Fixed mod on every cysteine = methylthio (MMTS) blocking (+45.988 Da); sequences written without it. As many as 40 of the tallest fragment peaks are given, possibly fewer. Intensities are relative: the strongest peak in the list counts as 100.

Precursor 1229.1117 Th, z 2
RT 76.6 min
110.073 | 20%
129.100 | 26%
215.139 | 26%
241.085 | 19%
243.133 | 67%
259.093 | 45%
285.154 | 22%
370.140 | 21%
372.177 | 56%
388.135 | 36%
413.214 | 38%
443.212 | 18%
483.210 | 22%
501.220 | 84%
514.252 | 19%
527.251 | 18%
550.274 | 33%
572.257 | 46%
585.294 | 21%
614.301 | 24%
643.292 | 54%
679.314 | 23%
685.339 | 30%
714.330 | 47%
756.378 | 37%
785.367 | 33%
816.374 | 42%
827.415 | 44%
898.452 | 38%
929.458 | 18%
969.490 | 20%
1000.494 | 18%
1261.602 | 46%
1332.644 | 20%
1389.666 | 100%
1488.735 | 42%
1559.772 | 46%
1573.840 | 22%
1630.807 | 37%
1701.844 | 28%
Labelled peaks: 413.21 y3 +HEK | 550.27 y4 +H | 679.31 y5 +E | 816.37 y6 +H | 929.46 y7 +L | 1000.49 y8 +A | 1261.60 y11 +GGF | 1332.64 y12 +A | 1389.67 y13 +G | 1488.74 y14 +V | 1559.77 y15 +A | 1630.81 y16 +A | 1701.84 y17 +A | 243.13 b2 +IE | 372.18 b3 +E | 501.22 b4 +E | 614.30 b5 +I | 685.34 b6 +A | 756.38 b7 +A | 827.42 b8 +A | 898.45 b9 +A | 969.49 b10 +A | 483.21 b4-H2O | 215.14 a2 | 259.09 internal-EE | 285.15 internal-AAAA | 388.14 internal-EEE | 443.21 internal-EEIA | 110.07 immonium H
Possible sequences: {"IEEEIAAAAAVGAGGFALHEHHEK": 0.99}
Calculated monoisotopic mass: 2456.2084 Da; Mass error: +0.2 ppm; Neutral mass: 2456.209 Da; Order not shown by the fragments: I1-E2, G14-F16, H22-K24

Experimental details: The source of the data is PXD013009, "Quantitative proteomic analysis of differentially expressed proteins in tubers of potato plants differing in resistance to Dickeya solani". Origin (species): Solanum tuberosum. The sample: material: tuber tissue. Proteins were proteolysed with trypsin. Acquisition was done on Q Exactive.